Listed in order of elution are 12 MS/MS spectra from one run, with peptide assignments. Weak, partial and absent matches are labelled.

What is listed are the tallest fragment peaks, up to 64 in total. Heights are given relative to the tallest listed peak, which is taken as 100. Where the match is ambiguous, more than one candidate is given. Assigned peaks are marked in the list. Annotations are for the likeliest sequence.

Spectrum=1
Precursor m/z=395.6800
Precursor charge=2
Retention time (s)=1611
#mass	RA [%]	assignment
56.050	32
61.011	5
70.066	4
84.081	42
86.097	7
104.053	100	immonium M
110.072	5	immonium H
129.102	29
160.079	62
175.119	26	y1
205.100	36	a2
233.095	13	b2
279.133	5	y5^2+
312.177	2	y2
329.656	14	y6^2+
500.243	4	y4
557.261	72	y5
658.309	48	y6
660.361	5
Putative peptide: MTGGMHR as its M+1 isotope
Reliability: very strong
Close rivals: none found
Mods: none | Stretches of unproven order: G4-M5

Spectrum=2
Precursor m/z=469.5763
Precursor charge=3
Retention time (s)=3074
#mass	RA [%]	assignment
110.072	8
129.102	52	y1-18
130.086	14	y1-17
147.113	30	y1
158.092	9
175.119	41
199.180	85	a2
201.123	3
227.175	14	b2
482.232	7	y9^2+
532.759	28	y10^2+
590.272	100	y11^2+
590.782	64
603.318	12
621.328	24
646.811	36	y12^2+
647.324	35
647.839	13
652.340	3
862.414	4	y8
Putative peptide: LLDTTGGREQGMK as its M+1 isotope
Reliability: very strong
Close rivals: none found
Mods: none | Stretches of unproven order: G6-M12

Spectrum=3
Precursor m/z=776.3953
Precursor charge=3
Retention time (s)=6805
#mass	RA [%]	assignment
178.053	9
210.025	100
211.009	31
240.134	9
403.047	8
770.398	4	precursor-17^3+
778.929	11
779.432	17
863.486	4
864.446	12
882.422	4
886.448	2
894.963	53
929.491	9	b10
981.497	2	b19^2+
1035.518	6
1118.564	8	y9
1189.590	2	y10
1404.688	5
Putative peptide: FGVPLGFGGPHAAYFATRDAFK as its M+1 isotope
Reliability: weak
Close rivals: none found

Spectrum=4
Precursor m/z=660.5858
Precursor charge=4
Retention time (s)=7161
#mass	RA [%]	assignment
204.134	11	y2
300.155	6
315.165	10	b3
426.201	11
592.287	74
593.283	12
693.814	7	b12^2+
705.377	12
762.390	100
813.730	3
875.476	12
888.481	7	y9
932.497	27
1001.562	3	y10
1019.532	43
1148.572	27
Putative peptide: KADGFIREC(+57.02)HGDIHLGNATLIDGK as its M+2 isotope
Reliability: weak
Close rivals: none found

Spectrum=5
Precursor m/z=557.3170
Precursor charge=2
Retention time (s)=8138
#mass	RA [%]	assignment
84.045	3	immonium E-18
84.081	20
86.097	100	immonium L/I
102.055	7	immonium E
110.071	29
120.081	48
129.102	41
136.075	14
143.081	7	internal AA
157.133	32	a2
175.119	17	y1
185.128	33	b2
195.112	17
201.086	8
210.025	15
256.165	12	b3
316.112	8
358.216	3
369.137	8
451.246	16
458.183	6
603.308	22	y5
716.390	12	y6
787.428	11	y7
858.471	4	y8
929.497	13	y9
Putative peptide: ALAAALGQ(+0.98)IER
Reliability: strong
Close rivals: none found
Mods: deamidation on Q8 | Stretches of unproven order: A1-L2, G7-E10

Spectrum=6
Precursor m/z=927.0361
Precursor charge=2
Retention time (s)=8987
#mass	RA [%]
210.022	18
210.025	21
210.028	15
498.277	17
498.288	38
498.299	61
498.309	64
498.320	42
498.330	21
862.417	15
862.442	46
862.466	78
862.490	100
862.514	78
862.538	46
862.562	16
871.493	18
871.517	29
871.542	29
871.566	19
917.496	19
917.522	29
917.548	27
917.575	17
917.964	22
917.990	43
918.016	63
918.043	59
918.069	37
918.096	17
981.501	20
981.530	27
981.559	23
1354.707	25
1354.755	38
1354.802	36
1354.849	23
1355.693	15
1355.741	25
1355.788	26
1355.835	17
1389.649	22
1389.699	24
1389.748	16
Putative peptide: none found

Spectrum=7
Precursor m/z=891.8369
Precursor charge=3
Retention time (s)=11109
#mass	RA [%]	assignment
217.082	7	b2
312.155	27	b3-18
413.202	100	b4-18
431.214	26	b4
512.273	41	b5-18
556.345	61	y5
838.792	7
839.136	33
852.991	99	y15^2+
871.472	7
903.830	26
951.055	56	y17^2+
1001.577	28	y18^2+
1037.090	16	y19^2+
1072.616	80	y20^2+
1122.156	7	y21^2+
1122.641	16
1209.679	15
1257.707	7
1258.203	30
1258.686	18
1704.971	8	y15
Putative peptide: DTLTVAATPVPHAEILNFVKPQLAK
Reliability: strong
Close rivals: none found
Mods: none | Peptide ends: one end was not made by the enzyme | Stretches of unproven order: D1-T2, L3-T4, P9-V10, P11-K20, P21-K25

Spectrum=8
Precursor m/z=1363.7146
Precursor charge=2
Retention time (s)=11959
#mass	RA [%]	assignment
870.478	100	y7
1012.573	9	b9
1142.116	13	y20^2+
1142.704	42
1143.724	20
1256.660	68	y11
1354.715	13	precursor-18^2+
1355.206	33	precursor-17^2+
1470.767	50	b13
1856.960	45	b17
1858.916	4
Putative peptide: TNLDKLVIDLETN(+0.98)GTLDPEEAIRR
Reliability: weak
Close rivals: none found

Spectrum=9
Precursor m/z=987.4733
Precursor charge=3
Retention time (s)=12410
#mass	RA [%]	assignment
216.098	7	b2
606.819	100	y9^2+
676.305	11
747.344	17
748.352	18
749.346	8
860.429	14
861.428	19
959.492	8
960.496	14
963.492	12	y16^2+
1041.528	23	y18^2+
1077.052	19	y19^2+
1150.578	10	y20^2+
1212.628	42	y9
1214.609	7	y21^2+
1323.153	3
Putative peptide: NTTTDQFAGVAADEVIDPRPWC(+57.02)EIVR
Reliability: strong
Close rivals: none found
Mods: carbamidomethylation on C22 | Stretches of unproven order: N1-T2, T3-D5, G9-V10, A11-D17, P18-R26

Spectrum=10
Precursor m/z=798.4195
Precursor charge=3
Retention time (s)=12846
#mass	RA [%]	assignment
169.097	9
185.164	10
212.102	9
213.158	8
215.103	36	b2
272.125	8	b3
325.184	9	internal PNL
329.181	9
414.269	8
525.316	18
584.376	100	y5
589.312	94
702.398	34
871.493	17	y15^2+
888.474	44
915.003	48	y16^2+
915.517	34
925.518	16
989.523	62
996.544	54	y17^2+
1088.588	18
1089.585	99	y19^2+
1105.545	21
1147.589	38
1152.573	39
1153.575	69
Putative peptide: VDGEYSGEVFREDLLVPNLLK as its M+1 isotope
Reliability: strong
Close rivals: none found
Mods: none | Stretches of unproven order: V1-D2, G7-V16, P17-K21

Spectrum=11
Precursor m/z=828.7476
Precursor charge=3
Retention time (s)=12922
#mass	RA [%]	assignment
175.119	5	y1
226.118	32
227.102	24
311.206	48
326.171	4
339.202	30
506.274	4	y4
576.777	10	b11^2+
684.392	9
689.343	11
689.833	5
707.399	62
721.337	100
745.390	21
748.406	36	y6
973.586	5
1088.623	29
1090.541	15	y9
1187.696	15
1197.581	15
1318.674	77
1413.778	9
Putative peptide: MPSGGTIHIEEIQDQVELALM(+15.99)R as its M+1 isotope
Reliability: weak
Close rivals: none found

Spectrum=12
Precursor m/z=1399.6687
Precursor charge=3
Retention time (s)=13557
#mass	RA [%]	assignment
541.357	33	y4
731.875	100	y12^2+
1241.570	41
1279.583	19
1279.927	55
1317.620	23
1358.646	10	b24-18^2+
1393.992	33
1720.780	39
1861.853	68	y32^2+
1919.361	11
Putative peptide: VFINPSVEELTHDMGQYQEGC(+57.02)LSVPGFYENVDRPLR as its M+1 isotope
Reliability: weak
Close rivals: none found

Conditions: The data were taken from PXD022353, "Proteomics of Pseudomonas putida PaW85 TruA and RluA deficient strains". Species: Pseudomonas putida KT2440. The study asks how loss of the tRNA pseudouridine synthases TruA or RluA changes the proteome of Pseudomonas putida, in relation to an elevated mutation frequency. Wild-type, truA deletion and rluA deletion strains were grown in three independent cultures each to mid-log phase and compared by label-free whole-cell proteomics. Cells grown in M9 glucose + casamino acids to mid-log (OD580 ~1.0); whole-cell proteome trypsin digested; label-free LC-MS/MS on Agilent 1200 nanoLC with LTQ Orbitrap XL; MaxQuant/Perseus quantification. Sample details: strain: PaW85 (KT2440 isogenic); material: whole cells; genotype: rluA deletion; medium: M9 glucose + casamino acids; time: mid-log phase. Protein cleavage by trypsin. MS/MS acquired on LTQ Orbitrap XL.